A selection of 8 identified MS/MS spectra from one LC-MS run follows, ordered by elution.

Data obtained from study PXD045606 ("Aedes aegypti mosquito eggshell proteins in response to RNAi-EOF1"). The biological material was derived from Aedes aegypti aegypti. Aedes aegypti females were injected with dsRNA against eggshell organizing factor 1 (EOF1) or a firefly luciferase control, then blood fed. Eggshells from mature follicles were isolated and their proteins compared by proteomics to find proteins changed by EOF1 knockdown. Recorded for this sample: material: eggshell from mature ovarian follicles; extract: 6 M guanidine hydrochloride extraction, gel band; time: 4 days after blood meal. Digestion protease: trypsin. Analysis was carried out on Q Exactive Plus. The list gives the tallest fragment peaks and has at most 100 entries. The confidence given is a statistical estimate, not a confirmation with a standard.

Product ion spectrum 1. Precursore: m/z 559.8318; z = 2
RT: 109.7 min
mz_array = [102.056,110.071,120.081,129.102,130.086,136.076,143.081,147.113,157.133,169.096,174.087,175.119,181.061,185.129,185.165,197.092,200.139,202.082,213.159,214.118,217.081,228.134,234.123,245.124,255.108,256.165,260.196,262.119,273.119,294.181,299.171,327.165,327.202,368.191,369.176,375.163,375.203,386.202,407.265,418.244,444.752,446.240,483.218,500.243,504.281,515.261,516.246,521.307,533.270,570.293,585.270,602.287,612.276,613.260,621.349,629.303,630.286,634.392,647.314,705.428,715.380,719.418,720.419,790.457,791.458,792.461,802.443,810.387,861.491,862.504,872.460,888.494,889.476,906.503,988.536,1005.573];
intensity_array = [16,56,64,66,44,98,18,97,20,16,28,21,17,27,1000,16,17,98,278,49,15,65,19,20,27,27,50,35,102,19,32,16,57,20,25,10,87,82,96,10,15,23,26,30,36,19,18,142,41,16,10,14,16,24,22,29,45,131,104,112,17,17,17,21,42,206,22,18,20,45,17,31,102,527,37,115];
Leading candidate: IVNSALNFLK, 99%
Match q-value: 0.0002
Peak labels: 120.081 = imm. F, 129.102 = y1-H2O, 130.086 = y1-NH3, 147.113 = y1, 157.133 = internal AL-CO, 174.087 = internal NS-CO, 185.129 = internal AL, 185.165 = a2, 200.139 = internal LN-CO, 202.082 = internal NS, 213.159 = b2, 214.118 = internal VN, 228.134 = internal LN, 234.123 = internal NF-CO, 255.108 = internal NSA-H2O, 260.196 = y2, 262.119 = internal NF, 273.119 = internal NSA, 299.171 = internal ALN, 327.202 = b3, 375.203 = internal LNF, 386.202 = internal NSAL, 407.265 = y3, 444.752 = y8-H2O²⁺, 446.240 = internal ALNF, 504.281 = y4-NH3, 521.307 = y4, 634.392 = y5, 705.428 = y6, 792.461 = y7, 888.494 = y8-H2O, 889.476 = y8-NH3, 906.503 = y8, 988.536 = y9-NH3, 1005.573 = y9

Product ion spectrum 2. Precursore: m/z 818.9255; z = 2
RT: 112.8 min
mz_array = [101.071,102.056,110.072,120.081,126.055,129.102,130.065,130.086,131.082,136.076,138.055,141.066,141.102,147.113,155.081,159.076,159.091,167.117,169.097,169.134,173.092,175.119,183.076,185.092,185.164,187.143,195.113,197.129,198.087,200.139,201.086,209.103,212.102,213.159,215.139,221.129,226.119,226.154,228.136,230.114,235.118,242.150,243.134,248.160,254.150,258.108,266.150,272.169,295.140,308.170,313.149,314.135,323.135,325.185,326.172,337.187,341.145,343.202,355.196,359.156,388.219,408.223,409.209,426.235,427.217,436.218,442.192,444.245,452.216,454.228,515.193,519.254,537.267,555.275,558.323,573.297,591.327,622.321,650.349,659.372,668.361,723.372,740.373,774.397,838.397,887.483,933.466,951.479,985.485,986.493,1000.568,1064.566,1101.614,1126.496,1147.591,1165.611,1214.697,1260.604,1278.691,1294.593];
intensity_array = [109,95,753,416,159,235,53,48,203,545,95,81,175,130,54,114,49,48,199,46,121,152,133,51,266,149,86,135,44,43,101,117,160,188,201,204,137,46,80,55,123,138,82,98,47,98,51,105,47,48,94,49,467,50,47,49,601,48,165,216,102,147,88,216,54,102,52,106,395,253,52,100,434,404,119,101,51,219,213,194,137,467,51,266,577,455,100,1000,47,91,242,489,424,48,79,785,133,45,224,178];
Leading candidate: EAGTLTIIDTGIGM[+15.9949]TK, 99%
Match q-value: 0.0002
Peak labels: 102.056 = a1, 129.102 = y1-H2O, 130.086 = y1-NH3, 147.113 = y1, 173.092 = a2, 183.076 = b2-H2O, 201.086 = b2, 228.136 = internal GIG, 230.114 = a3, 248.160 = y2, 258.108 = b3, 341.145 = b4-H2O, 359.156 = b4, 388.219 = y4-CH4SO, 452.216 = y4, 454.228 = b5-H2O, 555.275 = b6-H2O, 558.323 = y6-CH4SO, 622.321 = y6, 659.372 = y7-CH4SO, 668.361 = b7-H2O, 723.372 = y7, 774.397 = y8-CH4SO, 838.397 = y8, 887.483 = y9-CH4SO, 933.466 = y9-H2O, 951.479 = y9, 1000.568 = y10-CH4SO, 1064.566 = y10, 1101.614 = y11-CH4SO, 1147.591 = y11-H2O, 1165.611 = y11, 1214.697 = y12-CH4SO, 1278.691 = y12

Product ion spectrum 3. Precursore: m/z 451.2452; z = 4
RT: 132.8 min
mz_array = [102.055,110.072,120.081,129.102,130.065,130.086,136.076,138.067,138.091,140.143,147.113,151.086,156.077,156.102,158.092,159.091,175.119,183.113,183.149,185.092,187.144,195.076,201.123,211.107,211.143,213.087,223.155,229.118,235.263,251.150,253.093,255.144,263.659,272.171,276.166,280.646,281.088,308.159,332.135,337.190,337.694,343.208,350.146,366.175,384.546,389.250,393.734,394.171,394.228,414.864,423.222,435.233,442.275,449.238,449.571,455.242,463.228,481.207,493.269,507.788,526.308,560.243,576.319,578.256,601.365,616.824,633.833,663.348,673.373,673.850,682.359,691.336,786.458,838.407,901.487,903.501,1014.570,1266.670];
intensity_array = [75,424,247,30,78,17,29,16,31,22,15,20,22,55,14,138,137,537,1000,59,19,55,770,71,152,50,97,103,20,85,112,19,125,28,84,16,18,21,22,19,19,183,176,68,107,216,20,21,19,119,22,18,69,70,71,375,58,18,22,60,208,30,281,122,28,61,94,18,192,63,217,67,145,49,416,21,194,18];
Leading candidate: EVPIPDHIDIFHLTR, 99%
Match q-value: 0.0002 | From protein: ATP-binding cassette sub-family F member 2 (AaeL_AAEL010977, A0A1S4FS66)
Peak labels: 102.055 = a1, 110.072 = imm. H, 120.081 = imm. F, 158.092 = y1-NH3, 175.119 = y1, 183.149 = internal PI-CO, 185.092 = internal PD-CO, 201.123 = a2, 211.107 = b2-H2O, 211.143 = internal PI, 213.087 = internal PD, 223.155 = internal HI-CO, 229.118 = b2, 251.150 = internal HI, 253.093 = internal DH, 255.144 = y4-NH3²⁺, 263.659 = y4²⁺, 276.166 = y2, 308.159 = b3-H2O, 337.190 = y5²⁺, 350.146 = internal PDH, 366.175 = internal DHI, 384.546 = y9³⁺, 389.250 = y3, 393.734 = y6²⁺, 423.222 = internal PIPD, 455.242 = y11³⁺, 463.228 = internal IPDH, 481.207 = internal DHID, 507.788 = y8²⁺, 526.308 = y4, 576.319 = y9²⁺, 578.256 = internal PDHID, 633.833 = y10²⁺, 673.373 = y5, 673.850 = y11-NH3²⁺, 682.359 = y11²⁺, 691.336 = internal PDHIDI, 786.458 = y6, 901.487 = precursor²⁺, 1014.570 = y8

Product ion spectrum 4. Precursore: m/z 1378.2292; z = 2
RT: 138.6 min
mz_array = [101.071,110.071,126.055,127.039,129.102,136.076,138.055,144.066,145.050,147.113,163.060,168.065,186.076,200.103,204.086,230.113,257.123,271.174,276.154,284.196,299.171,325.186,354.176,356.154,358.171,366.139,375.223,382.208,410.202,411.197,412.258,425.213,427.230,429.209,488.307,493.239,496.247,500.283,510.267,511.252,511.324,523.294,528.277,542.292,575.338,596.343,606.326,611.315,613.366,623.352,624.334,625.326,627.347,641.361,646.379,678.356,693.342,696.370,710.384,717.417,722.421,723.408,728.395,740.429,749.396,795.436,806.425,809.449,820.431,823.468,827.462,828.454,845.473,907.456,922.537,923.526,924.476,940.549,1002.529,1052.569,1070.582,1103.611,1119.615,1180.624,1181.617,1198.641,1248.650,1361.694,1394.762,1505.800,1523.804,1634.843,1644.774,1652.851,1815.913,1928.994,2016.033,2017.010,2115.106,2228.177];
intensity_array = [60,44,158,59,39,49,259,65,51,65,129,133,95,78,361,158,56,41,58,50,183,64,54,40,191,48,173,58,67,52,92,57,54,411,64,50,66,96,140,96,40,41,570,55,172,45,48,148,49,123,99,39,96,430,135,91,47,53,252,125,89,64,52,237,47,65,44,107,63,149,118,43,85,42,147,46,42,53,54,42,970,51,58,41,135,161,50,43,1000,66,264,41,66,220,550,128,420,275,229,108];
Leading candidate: TQQAVIVSIYEEPVQPQQAASIVEK, 99%
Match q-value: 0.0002 | From protein: Profilin (AaeL_AAEL013353, A6KW70)
Peak labels: 101.071 = imm. Q, 129.102 = y1-H2O, 136.076 = imm. Y, 147.113 = y1, 200.103 = internal QA, 230.113 = b2, 257.123 = internal QQ, 276.154 = y2, 284.196 = internal AVI, 299.171 = internal QAV, 325.186 = internal PVQ, 354.176 = internal QPQ, 358.171 = b3, 375.223 = y3, 411.197 = b4-H2O, 412.258 = internal QAVI, 425.213 = internal PQQA, 427.230 = internal QQAV, 429.209 = b4, 488.307 = y4, 496.247 = internal PQQAA, 500.283 = a5, 510.267 = b5-H2O, 511.252 = b5-NH3, 528.277 = b5, 575.338 = y5, 613.366 = a6, 623.352 = b6-H2O, 624.334 = b6-NH3, 641.361 = b6, 646.379 = y6, 678.356 = internal PVQPQQ, 717.417 = y7, 722.421 = b7-H2O, 723.408 = b7-NH3, 740.429 = b7, 809.449 = b8-H2O, 827.462 = b8, 845.473 = y8, 922.537 = b9-H2O, 923.526 = b9-NH3, 940.549 = b9, 1052.569 = y10-H2O, 1070.582 = y10, 1103.611 = b10, 1180.624 = y11-H2O, 1181.617 = y11-NH3, 1198.641 = y11, 1361.694 = b12, 1394.762 = y13, 1505.800 = y14-H2O, 1523.804 = y14, 1634.843 = y15-H2O, 1652.851 = y15, 1815.913 = y16, 1928.994 = y17, 2016.033 = y18, 2115.106 = y19, 2228.177 = y20

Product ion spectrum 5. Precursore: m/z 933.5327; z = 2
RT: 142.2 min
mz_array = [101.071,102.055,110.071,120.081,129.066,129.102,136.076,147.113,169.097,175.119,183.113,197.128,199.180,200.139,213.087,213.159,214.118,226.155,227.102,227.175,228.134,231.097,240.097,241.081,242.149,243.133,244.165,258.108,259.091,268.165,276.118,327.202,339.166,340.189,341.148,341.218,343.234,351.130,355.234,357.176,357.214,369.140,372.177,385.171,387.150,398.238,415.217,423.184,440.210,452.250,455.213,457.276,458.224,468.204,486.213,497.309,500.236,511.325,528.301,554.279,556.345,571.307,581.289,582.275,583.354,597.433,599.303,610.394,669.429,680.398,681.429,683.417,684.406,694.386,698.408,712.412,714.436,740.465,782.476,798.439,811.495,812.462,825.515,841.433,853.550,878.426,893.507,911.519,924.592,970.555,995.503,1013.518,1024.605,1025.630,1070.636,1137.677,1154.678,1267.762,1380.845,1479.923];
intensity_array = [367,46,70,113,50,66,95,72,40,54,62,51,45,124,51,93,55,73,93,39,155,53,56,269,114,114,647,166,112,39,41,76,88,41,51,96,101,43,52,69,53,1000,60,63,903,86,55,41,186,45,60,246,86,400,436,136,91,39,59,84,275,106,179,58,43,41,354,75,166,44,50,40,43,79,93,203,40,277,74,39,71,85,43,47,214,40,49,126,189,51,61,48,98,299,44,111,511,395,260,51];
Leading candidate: EEQVLIETAIAIVNVPK, 99%
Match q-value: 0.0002
Peak labels: 101.071 = imm. Q, 102.055 = a1, 129.102 = y1-H2O, 147.113 = y1, 197.128 = internal VP, 199.180 = internal LI-CO, 200.139 = internal QV-CO, 213.159 = internal VL, 214.118 = internal VN, 226.155 = y2-H2O, 227.175 = internal LI, 228.134 = internal QV, 231.097 = a2, 240.097 = internal EQ-H2O, 241.081 = b2-H2O, 243.133 = internal IE, 244.165 = y2, 258.108 = internal EQ, 259.091 = b2, 327.202 = internal IVN, 339.166 = internal EQV-H2O, 341.218 = internal QVL, 343.234 = y3, 357.176 = internal EQV, 357.214 = internal TAIA, 369.140 = b3-H2O, 387.150 = b3, 398.238 = internal AIVN, 415.217 = internal IETA, 457.276 = y4, 468.204 = b4-H2O, 556.345 = y5, 571.307 = a5, 581.289 = b5-H2O, 582.275 = b5-NH3, 599.303 = b5, 669.429 = y6, 740.465 = y7, 841.433 = b7, 853.550 = y8, 924.592 = y9, 995.503 = b9-H2O, 1013.518 = b9, 1025.630 = y10, 1154.678 = y11, 1267.762 = y12, 1380.845 = y13, 1479.923 = y14

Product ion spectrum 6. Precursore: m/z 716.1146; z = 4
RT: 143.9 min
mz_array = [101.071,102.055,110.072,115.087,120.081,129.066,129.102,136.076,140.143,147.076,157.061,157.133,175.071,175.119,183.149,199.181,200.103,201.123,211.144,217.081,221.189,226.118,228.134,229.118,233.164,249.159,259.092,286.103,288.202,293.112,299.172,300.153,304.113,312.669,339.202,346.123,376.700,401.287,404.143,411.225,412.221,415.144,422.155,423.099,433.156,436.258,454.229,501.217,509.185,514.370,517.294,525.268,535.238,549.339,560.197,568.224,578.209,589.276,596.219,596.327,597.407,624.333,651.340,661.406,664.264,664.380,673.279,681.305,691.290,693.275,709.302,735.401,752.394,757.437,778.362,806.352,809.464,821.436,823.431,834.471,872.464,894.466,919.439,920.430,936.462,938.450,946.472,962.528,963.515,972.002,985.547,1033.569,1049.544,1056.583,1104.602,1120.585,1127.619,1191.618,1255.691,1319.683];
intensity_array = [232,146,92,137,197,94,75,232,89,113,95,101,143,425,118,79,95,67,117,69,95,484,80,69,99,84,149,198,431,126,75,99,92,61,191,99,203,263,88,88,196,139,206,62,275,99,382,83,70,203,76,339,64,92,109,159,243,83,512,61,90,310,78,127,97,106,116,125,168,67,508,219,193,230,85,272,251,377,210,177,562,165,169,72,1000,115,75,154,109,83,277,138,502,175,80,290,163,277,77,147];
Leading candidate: SSEEYIPLPQLDAVQAAIDC[+57.0215]M[+15.9949]LILR, 99%
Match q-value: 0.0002
Peak labels: 101.071 = imm. Q, 102.055 = imm. E, 136.076 = imm. Y, 147.076 = a2, 157.061 = b2-H2O, 175.071 = b2, 175.119 = y1, 183.149 = internal IP-CO, 200.103 = internal QA, 201.123 = internal LD-CO, 211.144 = internal IP, 217.081 = internal SE, 226.118 = internal PQ, 228.134 = internal VQ, 229.118 = internal LD, 259.092 = internal EE, 286.103 = b3-H2O, 288.202 = y2, 293.112 = internal EY, 299.172 = internal AVQ, 300.153 = internal LDA, 304.113 = b3, 339.202 = internal LPQ, 346.123 = internal SEE, 401.287 = y3, 404.143 = internal EEY-H2O, 411.225 = y6²⁺, 415.144 = b4-H2O, 422.155 = internal EEY, 423.099 = internal DC[+57.0215]M[+15.9949], 433.156 = b4, 454.229 = internal PQLD, 509.185 = internal SEEY, 514.370 = y4, 525.268 = internal PQLDA, 535.238 = internal EEYI, 549.339 = internal PLPQL, 568.224 = a5, 578.209 = b5-H2O, 596.219 = b5, 597.407 = y5-CH4SO, 624.333 = internal PQLDAV, 651.340 = y11-H2O²⁺, 661.406 = y5, 681.305 = a6, 691.290 = b6-H2O, 709.302 = b6, 757.437 = y6-CH4SO, 778.362 = a7, 806.352 = b7, 821.436 = y6, 872.464 = y7-CH4SO, 919.439 = b8, 936.462 = y7, 972.002 = y17²⁺, 985.547 = y8-CH4SO, 1049.544 = y8, 1056.583 = y9-CH4SO, 1120.585 = y9, 1127.619 = y10-CH4SO, 1191.618 = y10, 1319.683 = y11

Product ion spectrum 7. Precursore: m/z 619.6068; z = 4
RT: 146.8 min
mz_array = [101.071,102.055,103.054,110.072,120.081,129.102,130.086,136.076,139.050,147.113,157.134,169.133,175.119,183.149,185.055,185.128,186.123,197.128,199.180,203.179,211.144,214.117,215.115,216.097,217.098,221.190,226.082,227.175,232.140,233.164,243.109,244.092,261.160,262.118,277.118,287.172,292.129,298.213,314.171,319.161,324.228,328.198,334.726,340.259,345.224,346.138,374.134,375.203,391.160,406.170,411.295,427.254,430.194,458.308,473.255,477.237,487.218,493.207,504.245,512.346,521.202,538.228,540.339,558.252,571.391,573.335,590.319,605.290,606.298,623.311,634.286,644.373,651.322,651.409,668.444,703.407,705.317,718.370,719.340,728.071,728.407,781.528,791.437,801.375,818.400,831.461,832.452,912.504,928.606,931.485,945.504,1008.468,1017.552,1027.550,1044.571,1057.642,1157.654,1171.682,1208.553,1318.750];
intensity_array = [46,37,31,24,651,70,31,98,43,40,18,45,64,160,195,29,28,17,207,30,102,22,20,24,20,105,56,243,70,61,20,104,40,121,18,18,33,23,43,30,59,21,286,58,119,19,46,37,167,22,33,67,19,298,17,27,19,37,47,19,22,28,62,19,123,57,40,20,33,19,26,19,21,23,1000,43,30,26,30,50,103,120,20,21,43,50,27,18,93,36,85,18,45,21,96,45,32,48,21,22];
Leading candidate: ILIAEYQNVIFNEFLPILLGR, 99%
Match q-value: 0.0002
Peak labels: 101.071 = imm. Q, 102.055 = imm. E, 120.081 = imm. F, 136.076 = imm. Y, 157.134 = internal IA-CO, 175.119 = y1, 183.149 = internal LP-CO, 185.128 = internal IA, 186.123 = internal NV-CO, 199.180 = a2, 211.144 = internal LP, 214.117 = internal NV, 215.115 = y2-NH3, 216.097 = internal NE-CO, 226.082 = internal NE-H2O, 227.175 = b2, 232.140 = y2, 233.164 = internal IF-CO, 243.109 = internal QN, 244.092 = internal NE, 261.160 = internal IF, 262.118 = internal FN, 277.118 = internal EF, 292.129 = internal YQ, 298.213 = internal LIA, 314.171 = internal IAE, 324.228 = internal LPI, 328.198 = y3-NH3, 334.726 = y6²⁺, 340.259 = b3, 345.224 = y3, 375.203 = internal IFN, 391.160 = internal FNE, 406.170 = internal YQN, 411.295 = b4, 427.254 = internal LIAE, 458.308 = y4, 477.237 = internal IAEY, 504.245 = internal IFNE, 512.346 = a5, 538.228 = internal FNEF, 540.339 = b5, 571.391 = y5, 668.444 = y6, 703.407 = b6, 781.528 = y7, 831.461 = b7, 945.504 = b8, 1027.550 = b9-NH3, 1044.571 = b9, 1057.642 = y9, 1157.654 = b10, 1171.682 = y10, 1318.750 = y11

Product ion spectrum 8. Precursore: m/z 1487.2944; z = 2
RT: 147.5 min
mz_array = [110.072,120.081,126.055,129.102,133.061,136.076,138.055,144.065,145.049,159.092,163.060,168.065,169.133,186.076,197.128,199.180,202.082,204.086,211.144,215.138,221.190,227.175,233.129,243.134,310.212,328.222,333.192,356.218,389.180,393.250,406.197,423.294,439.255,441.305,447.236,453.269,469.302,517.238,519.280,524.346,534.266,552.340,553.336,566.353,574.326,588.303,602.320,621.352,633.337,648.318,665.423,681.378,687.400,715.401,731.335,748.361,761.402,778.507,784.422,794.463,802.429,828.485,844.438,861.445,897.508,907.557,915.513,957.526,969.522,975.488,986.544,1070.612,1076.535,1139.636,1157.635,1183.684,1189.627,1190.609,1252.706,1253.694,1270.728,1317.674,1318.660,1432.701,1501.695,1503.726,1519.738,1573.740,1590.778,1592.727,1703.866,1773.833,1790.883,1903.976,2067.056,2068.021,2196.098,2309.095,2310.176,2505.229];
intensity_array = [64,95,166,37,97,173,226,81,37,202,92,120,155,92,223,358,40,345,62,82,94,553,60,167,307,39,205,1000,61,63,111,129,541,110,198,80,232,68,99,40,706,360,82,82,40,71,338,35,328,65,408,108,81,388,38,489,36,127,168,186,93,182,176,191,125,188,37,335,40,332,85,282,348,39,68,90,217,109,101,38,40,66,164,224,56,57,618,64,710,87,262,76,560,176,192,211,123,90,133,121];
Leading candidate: IIELPVLEYLSLASNELTNLDVSNWK, 99%
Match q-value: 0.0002 | From protein: AAEL001401-PA (AaeL_AAEL001401, A0A1S4EYN3)
Peak labels: 129.102 = y1-H2O, 136.076 = imm. Y, 159.092 = imm. W, 169.133 = internal PV-CO, 197.128 = internal PV, 199.180 = a2, 202.082 = internal SN, 211.144 = internal LP, 215.138 = internal LT, 227.175 = b2, 243.134 = internal IE, 310.212 = internal LPV, 328.222 = a3, 333.192 = y2, 356.218 = b3, 406.197 = internal LEY, 423.294 = internal LPVL, 439.255 = internal ELPV, 441.305 = a4, 447.236 = y3, 453.269 = internal IELP, 469.302 = b4, 517.238 = y4-NH3, 519.280 = internal LEYL, 534.266 = y4, 566.353 = b5, 602.320 = internal PVLEY, 633.337 = y5, 665.423 = b6, 715.401 = internal PVLEYL, 731.335 = y6-NH3, 748.361 = y6, 778.507 = b7, 861.445 = y7, 907.557 = b8, 975.488 = y8, 1070.612 = b9, 1076.535 = y9, 1189.627 = y10, 1252.706 = b11-H2O, 1270.728 = b11, 1318.660 = y11, 1432.701 = y12, 1519.738 = y13, 1573.740 = y14-NH3, 1590.778 = y14, 1703.866 = y15, 1790.883 = y16, 1903.976 = y17, 2067.056 = y18, 2196.098 = y19